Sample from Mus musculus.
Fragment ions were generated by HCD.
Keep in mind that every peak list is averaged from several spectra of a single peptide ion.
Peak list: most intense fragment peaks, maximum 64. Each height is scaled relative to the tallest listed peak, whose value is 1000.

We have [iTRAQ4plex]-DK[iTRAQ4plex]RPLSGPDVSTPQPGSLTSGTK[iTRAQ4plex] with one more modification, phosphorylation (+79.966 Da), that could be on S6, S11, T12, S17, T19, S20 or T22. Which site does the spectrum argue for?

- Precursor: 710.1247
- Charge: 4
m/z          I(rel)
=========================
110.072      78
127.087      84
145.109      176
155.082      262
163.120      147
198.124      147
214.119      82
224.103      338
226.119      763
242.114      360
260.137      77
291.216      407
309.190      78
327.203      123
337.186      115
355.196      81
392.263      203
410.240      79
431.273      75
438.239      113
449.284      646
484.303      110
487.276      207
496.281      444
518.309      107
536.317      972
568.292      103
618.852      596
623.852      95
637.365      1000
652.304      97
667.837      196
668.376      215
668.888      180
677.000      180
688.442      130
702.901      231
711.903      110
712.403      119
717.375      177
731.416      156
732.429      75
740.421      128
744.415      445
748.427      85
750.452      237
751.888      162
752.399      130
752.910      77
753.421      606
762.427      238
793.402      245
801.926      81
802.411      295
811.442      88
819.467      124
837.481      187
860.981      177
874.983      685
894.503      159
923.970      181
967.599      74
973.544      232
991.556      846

Answer: S6 ([iTRAQ4plex]-DK[iTRAQ4plex]RPLS[Phospho]GPDVSTPQPGSLTSGTK[iTRAQ4plex]). The assignment to S6 agrees with b9^2 at 667.837 and b10^2 at 717.375, while the assignment to S11 does not. Supporting ion data: b9^2 at 667.837 and b10^2 at 717.375. Fit: S6, not T12. y9^2 at 496.281, b9^2 at 667.837 and y9 at 991.556: consistent with S6, not with S17.

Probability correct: 99%
Ions assigned:
127.087 internal-GP-CO
145.109 tag ion
155.082 internal-GP
198.124 internal-PQ-CO
224.103 internal-PGS-H2O
226.119 internal-PQ
242.114 internal-PGS
260.137 b1
291.216 y1
355.196 internal-PGSL
392.263 y2
410.240 y7-H2O^2
431.273 y3-H2O
449.284 y3
484.303 b6-H3PO4^2
487.276 y9-H2O^2
496.281 y9^2
518.309 y4-H2O
536.317 y4
618.852 b9-H3PO4^2
637.365 y5
667.837 b9^2
688.442 b3
711.903 b11-H3PO4^2
712.403 b11-H3PO4^2 iso1
717.375 b10^2
750.452 y6
751.888 b11-H2O^2
752.399 b11-H2O^2 iso1
752.910 b11-H2O^2 iso2
762.427 b12-H3PO4^2
802.411 b12-H2O^2
819.467 y7-H2O
837.481 y7
874.983 b14-H3PO4^2
894.503 y8
923.970 b14^2
967.599 b6-H3PO4
973.544 y9-H2O
991.556 y9